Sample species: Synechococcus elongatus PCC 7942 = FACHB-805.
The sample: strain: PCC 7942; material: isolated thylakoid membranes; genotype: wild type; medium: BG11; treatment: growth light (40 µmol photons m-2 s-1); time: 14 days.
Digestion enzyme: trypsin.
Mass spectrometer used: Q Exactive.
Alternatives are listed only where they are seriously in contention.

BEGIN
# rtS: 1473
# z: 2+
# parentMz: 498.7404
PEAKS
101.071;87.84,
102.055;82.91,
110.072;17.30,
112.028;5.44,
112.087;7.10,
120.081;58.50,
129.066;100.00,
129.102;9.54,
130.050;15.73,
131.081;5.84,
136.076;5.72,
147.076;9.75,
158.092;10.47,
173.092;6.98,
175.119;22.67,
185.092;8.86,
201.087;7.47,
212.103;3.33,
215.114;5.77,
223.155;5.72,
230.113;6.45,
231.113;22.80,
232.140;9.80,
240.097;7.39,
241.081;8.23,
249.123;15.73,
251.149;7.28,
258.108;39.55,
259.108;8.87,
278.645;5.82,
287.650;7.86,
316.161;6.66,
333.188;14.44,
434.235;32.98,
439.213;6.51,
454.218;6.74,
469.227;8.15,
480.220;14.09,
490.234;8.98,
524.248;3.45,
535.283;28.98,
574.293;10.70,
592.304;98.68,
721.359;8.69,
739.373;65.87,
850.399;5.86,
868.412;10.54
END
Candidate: GAEFGTTTGR
Estimated confidence: 0.99
Mods: none
Formula: C41H65N13O16
Calculated mass: 995.4672 Da
Precursor error: -1.0 ppm
Share of listed intensity explained: 78%
Backbone bonds with an ion: 8 of 9
Neutral mass: 995.466 Da
Order taken from the database: G1-A2
Fragment assignments:
* 175.119 = y1
* 232.140 = y2
* 333.188 = y3
* 434.235 = y4
* 535.283 = y5
* 592.304 = y6
* 739.373 = y7
* 868.412 = y8
* 129.066 = b2
* 258.108 = b3
* 158.092 = y1-17
* 215.114 = y2-17
* 316.161 = y3-17
* 574.293 = y6-18
* 287.650 = y6-18^2+
* 721.359 = y7-18
* 850.399 = y8-18
* 240.097 = b3-18
* 101.071 = a2
* 230.113 = a3
* 173.092 = int AE-28
* 201.087 = int AE
* 102.055 = imm E
* 112.087 = imm R-17
* 120.081 = imm F